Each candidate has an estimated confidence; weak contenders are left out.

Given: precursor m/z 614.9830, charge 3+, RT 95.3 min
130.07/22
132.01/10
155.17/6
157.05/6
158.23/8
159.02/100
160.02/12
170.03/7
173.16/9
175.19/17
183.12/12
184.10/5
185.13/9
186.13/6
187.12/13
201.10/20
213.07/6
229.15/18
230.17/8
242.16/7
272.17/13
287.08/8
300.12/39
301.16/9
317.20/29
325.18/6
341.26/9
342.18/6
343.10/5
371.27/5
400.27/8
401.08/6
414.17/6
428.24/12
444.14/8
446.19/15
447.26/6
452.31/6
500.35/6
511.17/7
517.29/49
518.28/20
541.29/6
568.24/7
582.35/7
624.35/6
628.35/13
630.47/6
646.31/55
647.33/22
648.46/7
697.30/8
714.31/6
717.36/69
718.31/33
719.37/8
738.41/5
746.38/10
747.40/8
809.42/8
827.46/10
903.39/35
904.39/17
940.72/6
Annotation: y(1) +R = 175.19; y(3) +AA = 317.20; y(4) +E = 446.19; y(5) +A = 517.29; y(6) +E = 646.31; y(7) +A = 717.36; y(8) +W = 903.39; y(8)^2+ = 452.31; b(2) +ID = 229.15; b(3) +A = 300.12; b(5) +LQ = 541.29; b(9) = 827.46; y(4)-H2O = 428.24; y(6)-H2O = 628.35; b(6)-H2O = 624.35; b(8)-H2O = 738.41; b(9)-H2O = 809.42; a(2) = 201.10; a(3) = 272.17; immonium W = 159.02; y(4) 13C = 447.26; y(5) 13C = 518.28; y(6) 13C = 647.33; y(7) 13C = 718.31; y(8) 13C = 904.39
Leading candidate: IDALQTGGALWAEAEAAR [very strong, 99%]
Modified residues: none; Elemental formula: C80H127N23O27; Precursor error: -0.0 ppm; Explained intensity: 67%; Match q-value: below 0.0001; Measured neutral mass: 1841.927 Da; Stretches of unproven order: I1-D2, L4-Q5, T6-A9

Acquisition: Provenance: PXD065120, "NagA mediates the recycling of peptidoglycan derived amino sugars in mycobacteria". Taxon: Mycolicibacterium smegmatis. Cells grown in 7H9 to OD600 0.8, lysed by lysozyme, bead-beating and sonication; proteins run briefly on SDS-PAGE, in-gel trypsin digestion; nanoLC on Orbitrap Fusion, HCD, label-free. The sample: material: whole cells; medium: Middlebrook 7H9; time: mid-exponential phase (OD600 0.8); genotype: nagA deletion mutant. Enzymatic digestion was performed using trypsin. Recorded on Orbitrap Fusion. Low-resolution MS/MS; allow 0.5 m/z on fragment masses.